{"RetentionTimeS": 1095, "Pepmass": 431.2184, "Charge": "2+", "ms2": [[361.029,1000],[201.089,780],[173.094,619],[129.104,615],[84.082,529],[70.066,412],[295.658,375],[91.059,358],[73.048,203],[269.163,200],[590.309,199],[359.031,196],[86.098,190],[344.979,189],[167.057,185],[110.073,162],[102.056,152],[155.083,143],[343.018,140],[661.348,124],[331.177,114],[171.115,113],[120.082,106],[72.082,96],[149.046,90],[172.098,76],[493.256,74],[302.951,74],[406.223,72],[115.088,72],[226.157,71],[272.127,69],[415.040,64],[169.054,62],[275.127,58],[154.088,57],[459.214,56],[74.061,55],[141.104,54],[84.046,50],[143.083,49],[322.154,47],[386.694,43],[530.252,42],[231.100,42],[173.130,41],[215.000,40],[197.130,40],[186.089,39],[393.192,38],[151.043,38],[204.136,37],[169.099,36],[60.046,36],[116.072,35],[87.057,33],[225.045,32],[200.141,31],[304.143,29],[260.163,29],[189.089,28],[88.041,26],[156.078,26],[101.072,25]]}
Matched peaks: y2 = 269.163, y3 = 406.223, y4 = 493.256, y5 = 590.309, y5(2+) = 295.658, y6 = 661.348, y6(2+) = 331.177, b2 = 201.089, b3 = 272.127, y7-18(2+) = 386.694, a2 = 173.094, int PSH-18 = 304.143, int PSH = 322.154, int APSH = 393.192, int PSHH = 459.214, S immonium = 60.046, P immonium = 70.066, E-18 immonium = 84.046, L/I immonium = 86.098, E immonium = 102.056, H immonium = 110.073
Best hit: AEAPSHHL (firm, 99%)
Molecular formula: C37H56N12O12 | Mass error: +9.5 ppm | Share of listed intensity explained: 42% | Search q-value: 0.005 | Protein match: TBC1 domain family member 5 (TBC1D5, Q92609) | Position in protein: 501-508

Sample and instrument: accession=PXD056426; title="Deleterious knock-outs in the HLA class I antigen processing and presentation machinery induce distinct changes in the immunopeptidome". The sample is from Homo sapiens. Conditions of this sample: strain: HAP1; material: cultured cells; extract: HLA class I immunopeptides (W6/32 immunoprecipitation). Enzyme: none (no digestion step). The fragmentation method was HCD, and the measurements were made on Q Exactive HF.